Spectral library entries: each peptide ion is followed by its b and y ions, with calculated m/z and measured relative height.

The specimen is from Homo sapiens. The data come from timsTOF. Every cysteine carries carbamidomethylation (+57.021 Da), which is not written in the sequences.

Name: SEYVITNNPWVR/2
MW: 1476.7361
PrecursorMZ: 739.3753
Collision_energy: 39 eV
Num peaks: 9
380.145 999 b3
479.214 354 b4
557.319 171 y4
671.362 76 y5
693.345 478 b6
785.405 191 y6
886.453 314 y7
999.537 434 y8
1098.605 255 y9

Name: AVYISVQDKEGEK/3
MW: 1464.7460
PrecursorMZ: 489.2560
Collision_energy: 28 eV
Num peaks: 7
353.174 841 y6 2+
510.254 999 y9 2+
534.292 395 b5
648.328 582 y11 2+
833.400 446 y7
932.468 251 y8
1019.500 424 y9

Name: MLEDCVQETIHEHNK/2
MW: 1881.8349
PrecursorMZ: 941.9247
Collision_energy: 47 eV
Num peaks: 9
374.174 592 b3
489.201 999 b4
527.257 712 y4
664.316 601 y5
748.300 92 b6
878.448 647 y7
1007.490 444 y8
1356.592 204 b11
1394.648 222 y11

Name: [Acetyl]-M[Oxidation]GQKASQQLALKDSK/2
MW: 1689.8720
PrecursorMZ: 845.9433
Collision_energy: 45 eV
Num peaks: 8
661.297 180 b6
661.388 923 y6
774.472 999 y7
789.356 209 b7
902.531 279 y8
917.415 459 b8
1030.499 273 b9
1030.589 203 y9

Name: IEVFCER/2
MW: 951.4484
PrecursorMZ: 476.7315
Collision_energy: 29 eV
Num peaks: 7
243.134 310 b2
304.162 212 y2
342.202 238 b3
464.192 431 y3
611.261 912 y4
710.329 999 y5
839.372 693 y6

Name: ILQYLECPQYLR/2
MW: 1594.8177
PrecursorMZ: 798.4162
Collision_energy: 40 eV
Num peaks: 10
355.234 999 b3
451.266 225 y3
518.297 368 b4
676.378 289 y5
836.408 330 y6
920.455 101 b7
965.451 338 y7
1078.535 278 y8
1241.598 282 y9
1369.657 192 y10

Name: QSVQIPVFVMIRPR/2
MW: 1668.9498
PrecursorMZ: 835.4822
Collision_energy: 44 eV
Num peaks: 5
315.166 439 b3
443.225 656 b4
771.466 999 y6
918.534 289 y7
1114.655 54 y9

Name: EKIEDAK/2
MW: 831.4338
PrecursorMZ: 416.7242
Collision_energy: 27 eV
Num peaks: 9
218.150 241 y2
258.145 306 b2
333.177 748 y3
371.229 512 b3
462.219 833 y4
575.304 999 y5
615.298 391 b5
686.336 266 b6
703.398 592 y6

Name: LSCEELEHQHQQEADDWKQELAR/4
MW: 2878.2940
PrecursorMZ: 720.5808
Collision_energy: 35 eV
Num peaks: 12
359.240 545 y3
488.283 302 y4
616.341 434 y5
744.436 309 y6
861.366 66 b7
877.416 421 y14 2+
917.887 664 b15 2+
975.400 526 b16 2+
1009.975 999 y16 2+
1045.542 263 y8
1074.496 467 y17 2+
1231.607 131 y10

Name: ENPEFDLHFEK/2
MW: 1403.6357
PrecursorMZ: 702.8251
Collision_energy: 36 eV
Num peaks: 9
341.146 999 b3
423.224 700 y3
560.283 762 y4
673.367 103 y5
788.394 669 y6
935.462 330 y7
982.427 546 b8
1064.505 669 y8
1161.557 876 y9

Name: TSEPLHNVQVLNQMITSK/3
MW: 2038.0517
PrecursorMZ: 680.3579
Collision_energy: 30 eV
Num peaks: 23
333.166 628 b6 2+
335.193 477 y3
439.722 749 b8 2+
467.755 711 y8 2+
503.751 515 b9 2+
553.285 424 b10 2+
579.317 666 y5
665.325 431 b6
666.849 659 b12 2+
707.376 303 y6
730.878 719 b13 2+
779.368 386 b7
821.419 999 y7
852.941 394 b15 2+
861.472 469 y15 2+
878.437 454 b8
925.993 439 y16 2+
934.503 553 y8
969.509 787 y17 2+
1006.495 136 b9
1105.564 310 b10
1161.630 348 y10
1332.691 303 b12

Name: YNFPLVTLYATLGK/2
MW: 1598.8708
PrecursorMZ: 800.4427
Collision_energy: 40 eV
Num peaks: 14
278.114 999 b2
317.218 520 y3
418.266 405 y4
425.182 578 b3
489.303 330 y5
522.235 289 b4
635.319 446 b5
652.366 793 y6
765.451 545 y7
835.435 545 b7
866.498 487 y8
965.567 537 y9
1175.703 619 y11
1182.619 471 b10